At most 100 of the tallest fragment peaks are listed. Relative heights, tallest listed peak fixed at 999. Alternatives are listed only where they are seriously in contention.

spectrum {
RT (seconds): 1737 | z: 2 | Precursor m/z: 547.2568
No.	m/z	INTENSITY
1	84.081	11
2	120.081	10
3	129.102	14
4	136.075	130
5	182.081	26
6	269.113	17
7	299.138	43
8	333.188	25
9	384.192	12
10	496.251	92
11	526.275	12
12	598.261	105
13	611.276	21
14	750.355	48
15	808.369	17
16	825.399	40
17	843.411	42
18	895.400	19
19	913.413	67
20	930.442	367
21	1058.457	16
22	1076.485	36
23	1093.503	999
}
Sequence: YYRDARSY (very high)
Formula: C49H68N14O15
Calculated mass: 1092.4989 Da
Mass error: +0.2 ppm
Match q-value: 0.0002
Protein match: Proteasome subunit beta type-4 (PSMB4, P28070)
Residues: 222-229
Species: Homo sapiens
Observed mass: 1092.499 Da
Stretches of unproven order: A5-R6
Peak assignments:
m/z 136.075: immonium Y
m/z 182.081: y1
m/z 269.113: y2
m/z 299.138: a2
m/z 384.192: y6^2
m/z 496.251: y4
m/z 598.261: b4
m/z 611.276: y5
m/z 750.355: y6-NH3
m/z 808.369: b6-NH3
m/z 825.399: b6
m/z 895.400: b7-NH3
m/z 913.413: y7-NH3
m/z 930.442: y7
m/z 1093.503: prec

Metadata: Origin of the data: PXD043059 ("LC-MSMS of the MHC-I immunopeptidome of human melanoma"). The sample was sourced from Homo sapiens. Sample details: extract: MHC class I immunoprecipitated peptides. Keep in mind that nobody digested this sample with a protease before measuring it. The data come from orbitrap.